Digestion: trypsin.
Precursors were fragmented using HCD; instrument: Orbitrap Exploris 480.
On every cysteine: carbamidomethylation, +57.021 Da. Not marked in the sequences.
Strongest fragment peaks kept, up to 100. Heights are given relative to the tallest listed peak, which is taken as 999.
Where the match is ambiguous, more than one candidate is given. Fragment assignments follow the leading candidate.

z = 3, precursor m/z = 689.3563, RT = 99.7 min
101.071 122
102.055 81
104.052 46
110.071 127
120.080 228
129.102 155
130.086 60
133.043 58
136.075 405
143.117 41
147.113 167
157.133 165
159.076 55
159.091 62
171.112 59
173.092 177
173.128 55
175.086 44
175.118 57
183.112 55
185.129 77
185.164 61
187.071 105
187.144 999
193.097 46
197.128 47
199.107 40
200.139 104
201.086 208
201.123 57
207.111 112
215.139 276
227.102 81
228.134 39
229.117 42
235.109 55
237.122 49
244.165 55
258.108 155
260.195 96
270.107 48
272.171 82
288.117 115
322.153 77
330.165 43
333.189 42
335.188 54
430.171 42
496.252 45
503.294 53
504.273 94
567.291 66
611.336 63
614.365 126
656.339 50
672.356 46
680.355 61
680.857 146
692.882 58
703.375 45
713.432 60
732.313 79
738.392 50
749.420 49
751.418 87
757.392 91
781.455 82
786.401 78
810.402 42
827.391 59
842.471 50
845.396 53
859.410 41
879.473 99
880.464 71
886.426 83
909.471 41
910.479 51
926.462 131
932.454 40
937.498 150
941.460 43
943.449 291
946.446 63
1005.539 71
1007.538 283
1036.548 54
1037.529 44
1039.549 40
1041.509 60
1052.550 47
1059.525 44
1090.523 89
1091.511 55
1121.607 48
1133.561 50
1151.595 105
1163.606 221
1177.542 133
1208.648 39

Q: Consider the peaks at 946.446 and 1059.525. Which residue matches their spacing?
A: The two peaks differ by 113.079; this matches leucine or isoleucine (L/I), residue mass 113.084.

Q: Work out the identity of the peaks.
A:
147.113  y1+
335.188  y3+
611.336  y5+
781.455  y7+
910.479  y8+
1007.538  y9+
504.273  y9++
926.462  y16++
215.139  b2+
859.410  b7+
946.446  b8+
1059.525  b9+
129.102  y1-H2O+
130.086  y1-NH3+
159.091  y3-H2O++
197.128  b2-H2O+
1041.509  b9-H2O+
187.144  a2+
102.055  E immonium
110.071  H immonium
120.080  F immonium
133.043  C(cam) immonium
136.075  Y immonium

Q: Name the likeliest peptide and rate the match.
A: TICFVTHSIPEAVYLSTK [0.99]
Likely co-fragmented peptide: GEALEQAIAYWK, charge 2, m/z 689.85; its peaks: b2+ 187.071, b3+ 258.108, y2+ 333.189, y3+ 496.252, y4+ 567.291, y7+ 879.473